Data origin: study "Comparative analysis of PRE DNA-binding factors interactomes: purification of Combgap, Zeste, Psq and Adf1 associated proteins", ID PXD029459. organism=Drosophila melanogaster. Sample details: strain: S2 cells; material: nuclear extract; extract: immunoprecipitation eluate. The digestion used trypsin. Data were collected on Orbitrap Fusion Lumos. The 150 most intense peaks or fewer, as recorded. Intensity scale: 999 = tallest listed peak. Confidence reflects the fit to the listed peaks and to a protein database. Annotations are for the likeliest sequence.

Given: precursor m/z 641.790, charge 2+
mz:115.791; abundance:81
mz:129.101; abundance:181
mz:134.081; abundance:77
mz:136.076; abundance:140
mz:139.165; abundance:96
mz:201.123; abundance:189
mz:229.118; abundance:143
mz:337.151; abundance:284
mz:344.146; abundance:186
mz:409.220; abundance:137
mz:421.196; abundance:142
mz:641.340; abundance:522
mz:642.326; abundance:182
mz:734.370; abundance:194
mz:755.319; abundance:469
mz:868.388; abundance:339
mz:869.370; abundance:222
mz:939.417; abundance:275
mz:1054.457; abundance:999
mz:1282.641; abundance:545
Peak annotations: 136.076 is immonium Y; 201.123 is a2; 229.118 is b2; 344.146 is b3; 755.319 is y5; 868.388 is y6; 939.417 is y7; 1054.457 is y8
Match: VEDAIEC[Carbamidomethyl]YQR
Certainty: very likely
Alternative assignments: -
Matched intensity: 51%
Backbone bonds with an ion: 4 of 9
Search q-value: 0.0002
Species: Drosophila melanogaster
Observed mass: 1281.565 Da
Residues whose order the peaks leave open: V1-E2, E6-R10